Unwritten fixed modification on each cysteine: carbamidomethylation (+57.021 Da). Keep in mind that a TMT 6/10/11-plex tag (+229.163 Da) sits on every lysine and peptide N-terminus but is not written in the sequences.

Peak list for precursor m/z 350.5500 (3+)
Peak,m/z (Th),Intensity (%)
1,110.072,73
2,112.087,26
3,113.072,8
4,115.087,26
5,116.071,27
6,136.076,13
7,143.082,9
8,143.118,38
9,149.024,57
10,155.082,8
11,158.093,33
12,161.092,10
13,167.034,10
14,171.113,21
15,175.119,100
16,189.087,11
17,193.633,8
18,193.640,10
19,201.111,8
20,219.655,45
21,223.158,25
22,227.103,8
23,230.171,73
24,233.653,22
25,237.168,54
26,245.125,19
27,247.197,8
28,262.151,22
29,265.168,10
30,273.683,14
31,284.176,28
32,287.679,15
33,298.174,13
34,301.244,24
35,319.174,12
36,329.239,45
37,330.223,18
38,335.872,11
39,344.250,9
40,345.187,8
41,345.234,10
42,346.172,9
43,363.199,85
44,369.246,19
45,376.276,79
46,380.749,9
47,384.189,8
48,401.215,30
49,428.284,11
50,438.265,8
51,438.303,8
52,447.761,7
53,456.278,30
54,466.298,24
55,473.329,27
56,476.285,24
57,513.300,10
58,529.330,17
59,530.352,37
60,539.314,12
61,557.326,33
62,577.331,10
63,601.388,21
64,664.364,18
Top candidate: RSTITSR [0.98]
Mods: only the fixed ones; Formula: C40[13C]4H81N14[15N]O14; Monoisotopic mass: 1048.6192 Da; Precursor mass error: +8.5 ppm; Bond coverage: 6 of 6; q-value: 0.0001; Measured neutral mass: 1048.628 Da; Order not shown by the fragments: none
Marked peaks: 175.119 y1 | 363.199 y3 | 230.171 intact tag | 557.326 b3-NH3 | 158.093 y1-NH3 | 456.278 b2-NH3 | 112.087 imm(R-NH3) | 476.285 y4 | 262.151 y2 | 245.125 y2-NH3 | 664.364 y6 | 287.679 b3 2+ | 577.331 y5 | 193.640 b1 2+ | 346.172 y3-NH3 | 345.187 y3-H2O | 438.265 b6 2+

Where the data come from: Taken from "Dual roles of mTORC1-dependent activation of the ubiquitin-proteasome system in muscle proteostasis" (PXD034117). Origin (species): Mus musculus. The sample: material: skeletal muscle. The peptides result from digestion with trypsin. The spectra were recorded on Q Exactive HF.